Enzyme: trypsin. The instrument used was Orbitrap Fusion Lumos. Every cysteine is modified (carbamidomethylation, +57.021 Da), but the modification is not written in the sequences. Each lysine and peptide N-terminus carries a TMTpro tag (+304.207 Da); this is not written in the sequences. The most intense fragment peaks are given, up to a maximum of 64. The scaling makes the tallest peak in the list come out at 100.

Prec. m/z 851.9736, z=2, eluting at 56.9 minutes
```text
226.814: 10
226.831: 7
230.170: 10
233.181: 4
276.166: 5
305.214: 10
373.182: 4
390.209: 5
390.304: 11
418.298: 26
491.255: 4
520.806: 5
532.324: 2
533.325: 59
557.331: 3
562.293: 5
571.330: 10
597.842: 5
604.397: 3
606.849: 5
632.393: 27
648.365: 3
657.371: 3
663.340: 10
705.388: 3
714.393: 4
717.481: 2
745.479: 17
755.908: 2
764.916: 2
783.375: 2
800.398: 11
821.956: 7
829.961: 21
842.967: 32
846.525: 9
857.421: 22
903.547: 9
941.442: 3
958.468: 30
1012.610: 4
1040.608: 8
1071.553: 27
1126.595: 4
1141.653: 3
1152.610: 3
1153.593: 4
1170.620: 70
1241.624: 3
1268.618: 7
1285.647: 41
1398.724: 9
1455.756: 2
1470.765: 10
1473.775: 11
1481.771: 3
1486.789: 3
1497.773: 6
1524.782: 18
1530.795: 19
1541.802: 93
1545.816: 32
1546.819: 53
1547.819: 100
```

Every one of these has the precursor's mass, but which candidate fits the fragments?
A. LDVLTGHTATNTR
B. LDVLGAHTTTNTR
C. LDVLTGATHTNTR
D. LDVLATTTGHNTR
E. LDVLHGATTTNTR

LDVLTGHTATNTR, option A. A count of matched b and y ions gives 25 for A, 15 for B, 19 for C, 13 for D and 15 for E.

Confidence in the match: very strong
Peak identities:
  276.166 y(2)
  390.209 y(3)
  491.255 y(4)
  562.293 y(5)
  663.340 y(6)
  800.398 y(7)
  857.421 y(8)
  958.468 y(9)
  1071.553 y(10)
  1170.620 y(11)
  1285.647 y(12)
  418.298 b(1)
  533.325 b(2)
  632.393 b(3)
  745.479 b(4)
  846.525 b(5)
  903.547 b(6)
  1040.608 b(7)
  520.806 b(7)^2+
  1141.653 b(8)
  571.330 b(8)^2+
  606.849 b(9)^2+
  657.371 b(10)^2+
  714.393 b(11)^2+
  764.916 b(12)^2+
  373.182 y(3)-NH3
  783.375 y(7)-NH3
  941.442 y(9)-NH3
  1152.610 y(11)-H2O
  1153.593 y(11)-NH3
  1268.618 y(12)-NH3
  597.842 b(9)-H2O^2+
  648.365 b(10)-H2O^2+
  705.388 b(11)-H2O^2+
  755.908 b(12)-H2O^2+
  390.304 a(1)
  604.397 a(3)
  717.481 a(4)
  1012.610 a(7)
  842.967 prec-H2O^2+
  305.214 cleaved tag